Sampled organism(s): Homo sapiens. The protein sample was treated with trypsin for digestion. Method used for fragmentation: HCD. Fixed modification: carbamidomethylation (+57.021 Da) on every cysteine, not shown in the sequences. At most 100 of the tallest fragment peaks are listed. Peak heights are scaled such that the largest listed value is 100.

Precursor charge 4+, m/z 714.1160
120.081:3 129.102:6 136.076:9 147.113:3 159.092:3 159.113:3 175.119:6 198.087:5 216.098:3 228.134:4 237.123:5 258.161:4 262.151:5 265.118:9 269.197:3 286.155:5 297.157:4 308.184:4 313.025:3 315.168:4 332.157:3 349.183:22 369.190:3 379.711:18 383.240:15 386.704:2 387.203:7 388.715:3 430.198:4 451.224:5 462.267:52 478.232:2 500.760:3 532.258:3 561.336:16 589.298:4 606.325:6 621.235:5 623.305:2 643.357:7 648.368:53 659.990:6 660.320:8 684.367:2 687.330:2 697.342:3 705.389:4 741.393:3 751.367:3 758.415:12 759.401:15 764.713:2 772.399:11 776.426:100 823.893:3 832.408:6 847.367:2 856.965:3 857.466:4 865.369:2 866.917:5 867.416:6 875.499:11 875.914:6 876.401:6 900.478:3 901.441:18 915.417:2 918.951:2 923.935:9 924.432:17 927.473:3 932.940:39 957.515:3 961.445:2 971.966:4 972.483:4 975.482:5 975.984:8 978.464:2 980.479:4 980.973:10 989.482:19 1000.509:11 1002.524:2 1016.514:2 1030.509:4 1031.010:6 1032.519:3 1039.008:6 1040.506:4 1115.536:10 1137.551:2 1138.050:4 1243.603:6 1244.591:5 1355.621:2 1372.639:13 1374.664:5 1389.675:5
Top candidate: (+42.01)-KVNPYEEVDQEKYSNLVQSVLSSR
Certainty: strong
Alternatives: none found
PTMs: acetylation on the N-terminus; Monoisotopic mass: 2852.4192 Da; Precursor mass error: +5.5 ppm; Intensity explained: 52%; Precursor neutral mass: 2852.435 Da
Peaks accounted for: 776.426 [y7] | 648.368 [y6] | 462.267 [y4] | 349.183 [y3] | 379.711 [y7-H2O 2+] | 924.432 [b15-H2O 2+] | 561.336 [y5] | 759.401 [y7-NH3] | 758.415 [y7-H2O] | 875.499 [y8] | 980.973 [b16-H2O 2+] | 136.076 [imm Y] | 660.320 [b16 3+] | 175.119 [y1] | 1031.010 [b17-H2O 2+ isotope] | 198.087 [internal-QS-H2O] | 262.151 [y2] | 1244.591 [b10] | 315.168 [internal-SNL] | 1030.509 [b17-H2O 2+] | 297.157 [internal-SNL-H2O] | 228.134 [internal-NL] | 1138.050 [b19-H2O 2+] | 388.715 [y7 2+] | 823.893 [b13-H2O 2+] | 216.098 [internal-QS] | 751.367 [b12 2+] | 1032.519 [y18-NH3 2+] | 332.157 [y3-NH3] | 478.232 [internal-YSNL] | 1355.621 [b11-H2O]